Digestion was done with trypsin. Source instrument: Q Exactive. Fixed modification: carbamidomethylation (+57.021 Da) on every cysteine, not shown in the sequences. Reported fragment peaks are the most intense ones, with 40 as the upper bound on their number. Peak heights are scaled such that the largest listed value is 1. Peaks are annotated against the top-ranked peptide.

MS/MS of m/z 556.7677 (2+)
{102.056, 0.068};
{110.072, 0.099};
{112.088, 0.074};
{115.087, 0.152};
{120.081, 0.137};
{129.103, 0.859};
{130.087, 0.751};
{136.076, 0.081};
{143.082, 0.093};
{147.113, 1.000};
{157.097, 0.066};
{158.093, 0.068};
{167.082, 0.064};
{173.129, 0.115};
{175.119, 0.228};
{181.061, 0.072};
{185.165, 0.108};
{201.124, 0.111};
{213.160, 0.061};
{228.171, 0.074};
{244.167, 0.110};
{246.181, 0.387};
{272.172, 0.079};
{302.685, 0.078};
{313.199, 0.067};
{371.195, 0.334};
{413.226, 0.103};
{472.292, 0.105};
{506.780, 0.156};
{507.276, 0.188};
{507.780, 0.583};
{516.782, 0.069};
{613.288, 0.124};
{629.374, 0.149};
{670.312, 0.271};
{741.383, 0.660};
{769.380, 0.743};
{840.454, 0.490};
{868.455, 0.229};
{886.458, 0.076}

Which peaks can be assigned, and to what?
147.11 y1 +K
246.18 y2 +V
143.08 b2 +AA
413.23 b4 +NR
129.10 y1-H2O
130.09 y1-NH3
228.17 y2-H2O
613.29 b6-H3PO4
670.31 b7-H3PO4
769.38 b8-H3PO4
868.46 b9-H3PO4
115.09 a2
507.78 parent-H3PO4++
157.10 int. GV
112.09 imm(R-NH3)

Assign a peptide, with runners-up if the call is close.
1. AANRMS[Phospho]GVVK [99%]

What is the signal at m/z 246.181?
The signal at m/z 246.181 corresponds to y2, namely the last 2 residues (VK), charge 1+.

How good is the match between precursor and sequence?
The theoretical m/z is 556.7677, which gives an error of -0.1 ppm.